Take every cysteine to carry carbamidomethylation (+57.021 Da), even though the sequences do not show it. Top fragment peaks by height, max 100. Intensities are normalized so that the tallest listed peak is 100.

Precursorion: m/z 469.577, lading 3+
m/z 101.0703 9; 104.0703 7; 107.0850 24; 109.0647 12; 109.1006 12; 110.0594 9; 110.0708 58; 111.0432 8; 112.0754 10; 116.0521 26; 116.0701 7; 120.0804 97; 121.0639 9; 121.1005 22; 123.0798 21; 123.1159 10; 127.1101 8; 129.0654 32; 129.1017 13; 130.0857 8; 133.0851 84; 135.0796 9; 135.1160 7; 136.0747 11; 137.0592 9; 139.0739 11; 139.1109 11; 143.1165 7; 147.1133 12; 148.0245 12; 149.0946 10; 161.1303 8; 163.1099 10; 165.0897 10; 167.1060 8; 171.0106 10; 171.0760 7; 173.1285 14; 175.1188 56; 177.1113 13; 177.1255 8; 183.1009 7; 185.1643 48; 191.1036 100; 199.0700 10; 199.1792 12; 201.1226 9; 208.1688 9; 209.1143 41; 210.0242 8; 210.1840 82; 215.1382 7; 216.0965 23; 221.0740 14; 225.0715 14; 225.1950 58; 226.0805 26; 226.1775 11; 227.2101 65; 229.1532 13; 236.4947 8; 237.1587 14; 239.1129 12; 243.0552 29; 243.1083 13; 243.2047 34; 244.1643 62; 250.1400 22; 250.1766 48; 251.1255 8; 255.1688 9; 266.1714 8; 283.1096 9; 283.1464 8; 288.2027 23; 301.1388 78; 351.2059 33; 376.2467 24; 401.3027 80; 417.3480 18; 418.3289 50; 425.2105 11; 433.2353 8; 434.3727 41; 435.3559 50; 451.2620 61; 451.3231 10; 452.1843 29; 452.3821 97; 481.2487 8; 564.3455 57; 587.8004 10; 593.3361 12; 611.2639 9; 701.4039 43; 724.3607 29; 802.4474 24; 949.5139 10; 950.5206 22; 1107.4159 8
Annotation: 101.0703 (imm Q), 110.0708 (imm H), 120.0804 (imm F), 136.0747 (imm Y), 175.1188 (y1), 199.0700 (b2-NH3), 216.0965 (b2), 288.2027 (y2), 351.2059 (y5++), 451.2620 (y3), 564.3455 (y4), 587.8004 (y9-NH3++), 701.4039 (y5), 802.4474 (y6), 949.5139 (y7)
Call: TNQNFTHLYLR
Confidence: confident, 99%
Lower-ranked matches: nothing close
Elemental formula: C63H95N19O18; Explained intensity: 22%; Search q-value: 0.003; Source protein: NACHT, LRR and PYD domains-containing protein 3 (Nlrp3, Q8R4B8); Position in protein: 907-917; Organism: Mus musculus

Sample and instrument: Taxon: Mus musculus. Protease used: trypsin. Fragmentation was carried out by HCD, with Q Exactive HF as the instrument.